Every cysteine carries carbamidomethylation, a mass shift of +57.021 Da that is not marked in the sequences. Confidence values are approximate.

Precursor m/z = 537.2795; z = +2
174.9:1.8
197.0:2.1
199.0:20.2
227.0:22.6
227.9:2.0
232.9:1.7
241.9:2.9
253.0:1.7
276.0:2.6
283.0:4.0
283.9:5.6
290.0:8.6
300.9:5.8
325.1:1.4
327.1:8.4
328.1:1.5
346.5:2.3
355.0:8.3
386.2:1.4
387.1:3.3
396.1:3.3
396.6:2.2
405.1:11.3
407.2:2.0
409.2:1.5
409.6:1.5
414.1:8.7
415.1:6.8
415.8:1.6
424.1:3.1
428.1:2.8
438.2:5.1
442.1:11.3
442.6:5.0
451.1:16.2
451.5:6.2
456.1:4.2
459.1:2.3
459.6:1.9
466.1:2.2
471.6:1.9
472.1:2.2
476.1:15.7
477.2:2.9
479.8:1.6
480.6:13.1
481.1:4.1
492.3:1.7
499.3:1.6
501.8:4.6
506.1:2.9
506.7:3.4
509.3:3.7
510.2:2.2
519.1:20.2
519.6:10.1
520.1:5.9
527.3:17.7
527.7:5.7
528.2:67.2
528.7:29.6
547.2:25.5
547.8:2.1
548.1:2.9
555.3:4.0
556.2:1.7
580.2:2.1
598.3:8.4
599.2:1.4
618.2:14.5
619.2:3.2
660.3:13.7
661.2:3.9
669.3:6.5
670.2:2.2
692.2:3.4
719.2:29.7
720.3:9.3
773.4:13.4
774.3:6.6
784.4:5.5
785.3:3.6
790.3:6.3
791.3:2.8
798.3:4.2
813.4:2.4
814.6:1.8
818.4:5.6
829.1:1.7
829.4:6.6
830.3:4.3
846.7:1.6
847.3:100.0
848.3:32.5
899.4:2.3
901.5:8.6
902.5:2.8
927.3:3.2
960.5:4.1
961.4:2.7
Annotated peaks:
290.0 y2
405.1 y3
519.1 y4
618.2 y5
719.2 y6
790.3 y7
847.3 y8
960.5 y9
480.6 y9++
227.0 b2
355.0 b4
456.1 b5
555.3 b6
669.3 b7
784.4 b8
899.4 b9
438.2 b5-H2O
199.0 a2
327.1 a4
527.3 a6
528.2 precursor-H2O++
556.2 b6 13C
619.2 y5 13C
670.2 b7 13C
720.3 y6 13C
785.3 b8 13C
791.3 y7 13C
848.3 y8 13C
961.4 y9 13C
Peptide: ILGATVNDDR (90%)
Monoisotopic mass: 1072.5513 Da
Mass error: -6.4 ppm
Intensity explained: 56%
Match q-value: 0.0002
Precursor neutral mass: 1072.544 Da

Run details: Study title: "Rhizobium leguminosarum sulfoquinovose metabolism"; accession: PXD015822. Origin (species): Rhizobium cf. leguminosarum. Whole-cell lysates in SDS buffer, acetone precipitation, urea/thiourea resuspension, TCEP reduction, chloroacetamide alkylation, overnight trypsin digestion, C18 StageTip cleanup; label-free DDA on LTQ Orbitrap Elite. The sample: material: whole cell lysate; treatment: sulfoquinovose. Proteolysis was carried out with trypsin. Spectra were recorded on LTQ Orbitrap Elite using CID fragmentation. Fragment tolerance: 0.5 m/z.